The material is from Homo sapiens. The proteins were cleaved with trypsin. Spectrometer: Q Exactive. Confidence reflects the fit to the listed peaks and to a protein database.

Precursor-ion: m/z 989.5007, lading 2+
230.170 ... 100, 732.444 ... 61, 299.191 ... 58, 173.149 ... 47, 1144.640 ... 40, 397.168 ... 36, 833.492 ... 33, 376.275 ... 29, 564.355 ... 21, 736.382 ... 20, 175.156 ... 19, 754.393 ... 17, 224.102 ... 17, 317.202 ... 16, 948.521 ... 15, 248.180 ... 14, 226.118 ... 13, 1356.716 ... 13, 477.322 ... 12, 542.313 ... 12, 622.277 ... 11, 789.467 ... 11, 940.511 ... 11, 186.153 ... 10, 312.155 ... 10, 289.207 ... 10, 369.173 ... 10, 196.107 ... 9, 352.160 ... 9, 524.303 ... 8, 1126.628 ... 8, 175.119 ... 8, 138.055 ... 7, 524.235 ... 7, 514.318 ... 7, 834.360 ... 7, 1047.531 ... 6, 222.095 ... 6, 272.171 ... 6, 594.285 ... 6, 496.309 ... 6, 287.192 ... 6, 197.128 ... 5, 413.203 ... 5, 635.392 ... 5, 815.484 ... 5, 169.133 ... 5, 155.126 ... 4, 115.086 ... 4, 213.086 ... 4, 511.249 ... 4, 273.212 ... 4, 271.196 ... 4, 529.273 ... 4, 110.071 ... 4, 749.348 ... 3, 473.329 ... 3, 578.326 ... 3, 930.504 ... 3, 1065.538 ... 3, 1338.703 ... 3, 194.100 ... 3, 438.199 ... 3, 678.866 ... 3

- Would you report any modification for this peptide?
  Yes. What should be reported: a TMT 6/10/11-plex tag on the N-terminus, phosphorylation on S1 and a TMT 6/10/11-plex tag on K14.

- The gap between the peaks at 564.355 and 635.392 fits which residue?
  A gap of 71.037 fits alanine (A), residue mass 71.037.

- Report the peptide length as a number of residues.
  Residues: 14.

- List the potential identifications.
  [+229.1629]-S[+79.9663]PQPDPVDTPASTK[+229.1629] (confident, 99%)

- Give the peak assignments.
  y1: 376.28
y2: 477.32
y3: 564.36
y4: 635.39
y5: 732.44
y6: 833.49
y7: 948.52
y9: 1144.64
y11: 1356.72
y11++: 678.87
b1: 397.17
b3: 622.28
b5: 834.36
y6-H2O: 815.48
y7-H2O: 930.50
y9-H2O: 1126.63
y11-H2O: 1338.70
b5-H3PO4: 736.38
b8-H3PO4: 1047.53
a1: 369.17
a3: 594.29
p-H3PO4++: 940.51
int. PV-CO: 169.13
int. PV: 197.13
int. PD: 213.09
int. PQ: 226.12
int. DPV: 312.16
int. PVDT: 413.20
int. PQPD: 438.20
int. PDPVD: 524.24
intact tag: 230.17

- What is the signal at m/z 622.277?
  Ion: b3. m/z: 622.277. Corresponds to the first 3 residues (SPQ), charge 1+.

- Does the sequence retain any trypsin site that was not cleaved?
  No missed sites.